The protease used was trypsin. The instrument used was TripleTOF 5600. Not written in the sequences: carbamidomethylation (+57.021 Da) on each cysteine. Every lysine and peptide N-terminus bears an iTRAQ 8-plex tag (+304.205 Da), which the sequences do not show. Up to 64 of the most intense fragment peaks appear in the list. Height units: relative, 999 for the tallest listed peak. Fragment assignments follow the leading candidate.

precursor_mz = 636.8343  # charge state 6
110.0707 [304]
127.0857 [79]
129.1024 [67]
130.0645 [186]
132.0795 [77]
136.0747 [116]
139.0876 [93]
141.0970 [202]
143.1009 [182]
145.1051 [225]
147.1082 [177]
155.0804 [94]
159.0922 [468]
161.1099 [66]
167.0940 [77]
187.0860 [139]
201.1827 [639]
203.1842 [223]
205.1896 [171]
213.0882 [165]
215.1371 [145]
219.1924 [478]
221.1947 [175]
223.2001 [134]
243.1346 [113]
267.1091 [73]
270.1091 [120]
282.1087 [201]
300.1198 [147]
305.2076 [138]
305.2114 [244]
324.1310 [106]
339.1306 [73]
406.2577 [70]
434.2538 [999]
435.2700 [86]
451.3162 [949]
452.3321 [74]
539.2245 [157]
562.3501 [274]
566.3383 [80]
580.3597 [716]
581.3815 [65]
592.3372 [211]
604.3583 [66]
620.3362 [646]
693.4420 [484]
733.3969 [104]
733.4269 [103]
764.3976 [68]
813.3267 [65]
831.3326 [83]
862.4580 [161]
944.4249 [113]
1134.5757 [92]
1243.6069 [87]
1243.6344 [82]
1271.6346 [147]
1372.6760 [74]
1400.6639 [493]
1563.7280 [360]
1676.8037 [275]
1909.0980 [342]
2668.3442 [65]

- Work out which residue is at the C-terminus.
  It is lysine (K).

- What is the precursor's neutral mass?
  3814.962 Da, which is the difference m/z − 1.00728 multiplied by 6.

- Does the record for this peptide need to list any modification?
  No.

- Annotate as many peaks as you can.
  451.32 is y1 +K, 580.36 is y2 +E, 693.44 is y3 +L, 434.25 is b1 +E, 620.34 is b2 +W, 733.43 is b3 +L, 862.46 is b4 +E, 1134.58 is b7 +SQG, 1271.63 is b8 +H, 1400.66 is b9 +E, 1563.73 is b10 +Y, 1676.80 is b11 +I, 2668.34 is b17, 562.35 is y2-18, 406.26 is a1, 592.34 is a2, 1243.63 is a8, 1372.68 is a9, 127.09 is internal-GP-28, 155.08 is internal-GP, 213.09 is internal-PD, 215.14 is internal-LE-28, 243.13 is internal-LE, 267.11 is internal-HE, 270.11 is internal-GPD, 282.11 is internal-PDS-18, 300.12 is internal-PDS, 324.13 is internal-GHE, 110.07 is H immonium, 136.07 is Y immonium, 159.09 is W immonium, 305.21 is cleaved tag

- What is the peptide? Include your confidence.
  EWLESQGHEYIVTDDKEGPDSVLEK
Confidence: high

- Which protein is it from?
  Formate dehydrogenase, mitochondrial (Ahy_A05g022553, A0A444Z225), residues 66 to 90.

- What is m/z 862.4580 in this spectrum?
  m/z 862.4580 corresponds to b4, i.e. the first 4 residues (EWLE), charge 1+.

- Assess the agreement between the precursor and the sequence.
  Taking 636.8351 as the calculated m/z, the error equals -1.3 ppm.

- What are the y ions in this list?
  y1, y2 and y3.